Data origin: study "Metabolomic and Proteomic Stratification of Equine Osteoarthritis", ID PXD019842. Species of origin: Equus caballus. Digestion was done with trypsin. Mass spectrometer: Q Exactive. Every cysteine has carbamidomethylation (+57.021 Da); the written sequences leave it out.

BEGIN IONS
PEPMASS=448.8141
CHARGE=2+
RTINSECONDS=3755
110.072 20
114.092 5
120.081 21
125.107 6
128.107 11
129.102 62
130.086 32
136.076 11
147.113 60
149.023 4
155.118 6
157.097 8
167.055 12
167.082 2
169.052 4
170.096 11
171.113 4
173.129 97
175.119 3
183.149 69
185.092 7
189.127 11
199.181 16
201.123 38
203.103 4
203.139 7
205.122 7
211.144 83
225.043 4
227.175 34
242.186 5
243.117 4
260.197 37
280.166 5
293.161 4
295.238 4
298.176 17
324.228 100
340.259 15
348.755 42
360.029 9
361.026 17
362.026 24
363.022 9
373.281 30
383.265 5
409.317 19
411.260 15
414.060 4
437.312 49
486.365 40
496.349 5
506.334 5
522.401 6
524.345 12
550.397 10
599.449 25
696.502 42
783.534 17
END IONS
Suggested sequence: ISPLLLLK (prob. 0.99)
PTMs: none
Molecular formula: C44H81N9O10
Calculated mass: 895.6106 Da
Explained intensity: 80%
Bond coverage: 7 of 7
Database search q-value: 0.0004
Source protein: Serpin family F member 2 (SERPINF2, A0A9L0TER8)
Organism: Equus caballus
Neutral mass: 895.614 Da
Order taken from the database: none
Assignments:
- 324.228: PLL internal
- 173.129: a2
- 211.144: PL internal
- 183.149: PL-CO internal
- 129.102: y1-H2O
- 147.113: y1
- 437.312: PLLL internal
- 696.502: y6
- 348.755: y6++
- 486.365: y4
- 201.123: b2
- 260.197: y2
- 227.175: LL internal
- 130.086: y1-NH3
- 373.281: y3
- 599.449: y5
- 783.534: y7
- 298.176: b3
- 199.181: LL-CO internal
- 411.260: b4
- 340.259: LLL internal
- 524.345: b5
- 550.397: PLLLL internal
- 157.097: SP-CO internal
- 185.092: SP internal
- 496.349: a5
- 280.166: b3-H2O
- 383.265: y7-H2O++
- 242.186: y2-H2O
- 506.334: b5-H2O
- 167.082: SP-H2O internal